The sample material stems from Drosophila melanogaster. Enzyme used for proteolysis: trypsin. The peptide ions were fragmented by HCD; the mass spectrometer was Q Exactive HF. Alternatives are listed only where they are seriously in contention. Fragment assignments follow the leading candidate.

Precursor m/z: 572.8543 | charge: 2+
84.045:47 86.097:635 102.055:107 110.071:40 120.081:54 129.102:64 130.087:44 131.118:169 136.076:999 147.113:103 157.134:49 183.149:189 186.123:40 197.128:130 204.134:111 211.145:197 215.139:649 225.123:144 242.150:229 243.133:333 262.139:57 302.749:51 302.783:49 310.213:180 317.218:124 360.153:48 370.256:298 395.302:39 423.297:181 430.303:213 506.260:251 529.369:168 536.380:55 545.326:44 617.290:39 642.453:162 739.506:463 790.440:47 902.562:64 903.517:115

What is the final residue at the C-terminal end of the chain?
Lysine, i.e. K.

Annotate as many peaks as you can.
147.11 = y1; 204.13 = y2; 317.22 = y3; 430.30 = y4; 529.37 = y5; 642.45 = y6; 739.51 = y7; 370.26 = y7 2+; 902.56 = y8; 243.13 = b2; 129.10 = y1-H2O; 130.09 = y1-NH3; 186.12 = y2-H2O; 225.12 = b2-H2O; 102.06 = a1; 215.14 = a2; 183.15 = PL-CO internal; 211.15 = PL internal; 310.21 = PLV internal; 423.30 = PLVL internal; 536.38 = PLVLL internal; 84.05 = immonium E-H2O; 86.10 = immonium L/I; 136.08 = immonium Y

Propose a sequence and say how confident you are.
ELYPLVLLGK [0.99]